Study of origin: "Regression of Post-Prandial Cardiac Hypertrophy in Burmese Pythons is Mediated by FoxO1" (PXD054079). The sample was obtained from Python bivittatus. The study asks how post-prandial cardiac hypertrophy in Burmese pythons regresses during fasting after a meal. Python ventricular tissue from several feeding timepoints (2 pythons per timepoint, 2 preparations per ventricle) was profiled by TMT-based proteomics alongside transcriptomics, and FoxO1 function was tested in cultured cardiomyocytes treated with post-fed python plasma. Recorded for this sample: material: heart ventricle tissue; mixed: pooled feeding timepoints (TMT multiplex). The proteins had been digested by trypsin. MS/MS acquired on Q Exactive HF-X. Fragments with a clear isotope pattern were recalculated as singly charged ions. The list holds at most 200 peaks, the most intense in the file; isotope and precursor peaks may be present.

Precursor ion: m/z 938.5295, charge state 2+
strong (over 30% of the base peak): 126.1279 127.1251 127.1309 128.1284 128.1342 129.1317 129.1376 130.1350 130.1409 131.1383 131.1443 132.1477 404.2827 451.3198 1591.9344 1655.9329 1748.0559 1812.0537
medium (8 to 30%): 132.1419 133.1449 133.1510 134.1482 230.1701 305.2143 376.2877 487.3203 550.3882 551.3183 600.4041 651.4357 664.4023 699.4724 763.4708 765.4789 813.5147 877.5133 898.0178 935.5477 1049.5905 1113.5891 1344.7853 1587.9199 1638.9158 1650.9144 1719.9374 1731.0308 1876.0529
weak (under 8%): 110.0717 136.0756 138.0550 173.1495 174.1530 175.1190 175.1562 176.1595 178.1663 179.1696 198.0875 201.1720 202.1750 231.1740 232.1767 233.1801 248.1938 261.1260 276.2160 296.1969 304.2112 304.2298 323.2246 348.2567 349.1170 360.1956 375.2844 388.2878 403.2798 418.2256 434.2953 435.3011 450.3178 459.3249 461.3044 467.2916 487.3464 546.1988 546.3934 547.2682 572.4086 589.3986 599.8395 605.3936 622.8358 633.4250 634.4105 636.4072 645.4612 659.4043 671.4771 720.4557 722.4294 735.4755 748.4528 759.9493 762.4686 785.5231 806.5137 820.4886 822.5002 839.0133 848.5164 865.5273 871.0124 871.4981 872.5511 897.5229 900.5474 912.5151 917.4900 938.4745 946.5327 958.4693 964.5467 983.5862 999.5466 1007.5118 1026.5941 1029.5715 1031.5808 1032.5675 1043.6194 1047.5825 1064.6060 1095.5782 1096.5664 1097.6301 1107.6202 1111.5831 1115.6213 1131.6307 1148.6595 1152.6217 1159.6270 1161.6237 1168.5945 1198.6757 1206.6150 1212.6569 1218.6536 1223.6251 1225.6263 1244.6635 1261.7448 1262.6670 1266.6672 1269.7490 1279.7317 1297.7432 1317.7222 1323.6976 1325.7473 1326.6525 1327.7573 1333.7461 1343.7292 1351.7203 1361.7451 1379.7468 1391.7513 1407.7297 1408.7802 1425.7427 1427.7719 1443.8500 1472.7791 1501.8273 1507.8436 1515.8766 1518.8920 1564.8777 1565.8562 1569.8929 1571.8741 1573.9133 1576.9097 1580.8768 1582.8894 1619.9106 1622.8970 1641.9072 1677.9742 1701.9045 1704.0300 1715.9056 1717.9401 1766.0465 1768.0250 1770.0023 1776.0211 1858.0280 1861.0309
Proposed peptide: (+304.21)-VM(+15.99)LVNSM(+15.99)NTVK(+304.21) 99%
Explained intensity: 66% | Cleavages seen: 10 of 10 | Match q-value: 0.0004 | Observed mass: 1875.044 Da
Annotated peaks:
m/z 451.3198: y1
m/z 550.3882: y2
m/z 651.4357: y3
m/z 765.4789: y4
m/z 912.5151: y5
m/z 999.5466: y6
m/z 1113.5891: y7
m/z 1212.6569: y8
m/z 1325.7473: y9
m/z 1472.7791: y10
m/z 404.2827: b1
m/z 551.3183: b2
m/z 664.4023: b3
m/z 763.4708: b4
m/z 877.5133: b5
m/z 964.5467: b6
m/z 1111.5831: b7
m/z 1225.6263: b8
m/z 1425.7427: b10
m/z 434.2953: y1-NH3
m/z 633.4250: y3-H2O
m/z 634.4105: y3-NH3
m/z 748.4528: y4-NH3
m/z 848.5164: y5-CH4SO
m/z 935.5477: y6-CH4SO
m/z 1049.5905: y7-CH4SO
m/z 1095.5782: y7-H2O
m/z 1096.5664: y7-NH3
m/z 1148.6595: y8-CH4SO
m/z 1261.7448: y9-CH4SO
m/z 1408.7802: y10-CH4SO
m/z 487.3203: b2-CH4SO
m/z 600.4041: b3-CH4SO
m/z 699.4724: b4-CH4SO
m/z 813.5147: b5-CH4SO
m/z 900.5474: b6-CH4SO
m/z 946.5327: b6-H2O
m/z 1047.5825: b7-CH4SO
m/z 1161.6237: b8-CH4SO
m/z 1262.6670: b9-CH4SO
m/z 1361.7451: b10-CH4SO
m/z 1407.7297: b10-H2O
m/z 376.2877: a1
m/z 636.4072: a3
m/z 735.4755: a4
m/z 1876.0529: precursor
m/z 349.1170: int NSM(+15.99)
m/z 360.1956: int M(+15.99)LV
m/z 305.2143: whole tag
m/z 126.1279: reporter ion
m/z 127.1251: reporter ion
m/z 127.1309: reporter ion
m/z 128.1284: reporter ion
m/z 128.1342: reporter ion
m/z 129.1317: reporter ion
m/z 129.1376: reporter ion
m/z 130.1350: reporter ion
m/z 130.1409: reporter ion
m/z 131.1383: reporter ion
m/z 131.1443: reporter ion
m/z 132.1419: reporter ion
m/z 132.1477: reporter ion
m/z 133.1449: reporter ion
m/z 133.1510: reporter ion
m/z 134.1482: reporter ion